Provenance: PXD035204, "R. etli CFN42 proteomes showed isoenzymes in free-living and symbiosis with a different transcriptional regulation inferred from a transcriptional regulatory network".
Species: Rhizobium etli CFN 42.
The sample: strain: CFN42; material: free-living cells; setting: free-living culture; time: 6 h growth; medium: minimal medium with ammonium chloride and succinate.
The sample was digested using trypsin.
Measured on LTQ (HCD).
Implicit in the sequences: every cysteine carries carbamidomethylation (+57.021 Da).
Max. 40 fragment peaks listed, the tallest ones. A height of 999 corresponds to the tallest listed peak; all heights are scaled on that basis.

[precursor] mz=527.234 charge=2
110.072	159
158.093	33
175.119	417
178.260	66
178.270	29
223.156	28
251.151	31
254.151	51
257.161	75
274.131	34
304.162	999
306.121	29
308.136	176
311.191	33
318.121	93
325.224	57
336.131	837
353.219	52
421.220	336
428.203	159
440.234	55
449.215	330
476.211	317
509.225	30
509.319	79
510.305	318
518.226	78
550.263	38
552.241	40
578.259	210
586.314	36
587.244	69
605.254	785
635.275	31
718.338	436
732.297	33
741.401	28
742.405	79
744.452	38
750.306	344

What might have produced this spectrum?
(-17.03)-QSHIEGDER, probability 99%

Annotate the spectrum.
175.119 → y1
304.162 → y2
476.211 → y4
605.254 → y5
718.338 → y6
428.203 → y7++
336.131 → b3
449.215 → b4
578.259 → b5
635.275 → b6
750.306 → b7
158.093 → y1-NH3
587.244 → y5-H2O
318.121 → b3-H2O
732.297 → b7-H2O
308.136 → a3
421.220 → a4
550.263 → a5
518.226 → parent-H2O++
223.156 → int(HI-CO)
251.151 → int(HI)
110.072 → immonium H

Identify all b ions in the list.
b3, b4, b5, b6 and b7.